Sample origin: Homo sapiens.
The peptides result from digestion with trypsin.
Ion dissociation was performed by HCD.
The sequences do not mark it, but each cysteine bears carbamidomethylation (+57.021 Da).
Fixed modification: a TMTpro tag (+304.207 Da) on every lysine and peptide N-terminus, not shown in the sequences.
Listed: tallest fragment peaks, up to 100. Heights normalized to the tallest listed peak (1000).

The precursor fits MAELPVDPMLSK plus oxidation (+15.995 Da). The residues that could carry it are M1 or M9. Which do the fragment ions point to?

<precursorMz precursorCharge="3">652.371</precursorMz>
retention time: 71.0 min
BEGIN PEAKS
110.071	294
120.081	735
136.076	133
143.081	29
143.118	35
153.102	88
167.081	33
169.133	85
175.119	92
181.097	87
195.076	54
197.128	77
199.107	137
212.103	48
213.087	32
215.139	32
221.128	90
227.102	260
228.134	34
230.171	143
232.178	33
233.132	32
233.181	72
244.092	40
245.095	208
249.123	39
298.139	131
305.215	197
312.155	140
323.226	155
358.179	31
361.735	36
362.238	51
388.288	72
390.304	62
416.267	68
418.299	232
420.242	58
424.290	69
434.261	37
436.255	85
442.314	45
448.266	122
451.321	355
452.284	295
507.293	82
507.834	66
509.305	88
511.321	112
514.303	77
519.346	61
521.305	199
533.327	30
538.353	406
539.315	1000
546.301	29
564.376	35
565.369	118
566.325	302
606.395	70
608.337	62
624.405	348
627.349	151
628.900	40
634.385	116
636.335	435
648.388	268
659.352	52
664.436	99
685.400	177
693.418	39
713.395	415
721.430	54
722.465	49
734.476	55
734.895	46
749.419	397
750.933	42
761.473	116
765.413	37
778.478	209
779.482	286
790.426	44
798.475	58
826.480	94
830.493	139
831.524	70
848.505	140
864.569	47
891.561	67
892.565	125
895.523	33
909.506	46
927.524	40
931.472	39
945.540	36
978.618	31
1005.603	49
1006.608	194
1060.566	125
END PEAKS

b_3 at 636.335, b_4 at 749.419 and b_7 at 1060.566 can be matched with the modification on M9, but not with it on M1. The modification sits at M9, so the peptide is MAELPVDPM(ox)LSK.

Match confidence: good
Assigned peaks: 305.215 -> cleaved tag; 416.267 -> y_5-CH4SO++; 436.255 -> b_1; 448.266 -> y_5++; 451.321 -> y_1; 507.293 -> b_2; 538.353 -> y_2; 608.337 -> a_3; 636.335 -> b_3; 734.476 -> y_4-CH4SO; 749.419 -> b_4; 798.475 -> y_4; 831.524 -> y_5-CH4SO; 895.523 -> y_5; 927.524 -> b_6-H2O; 945.540 -> b_6; 1060.566 -> b_7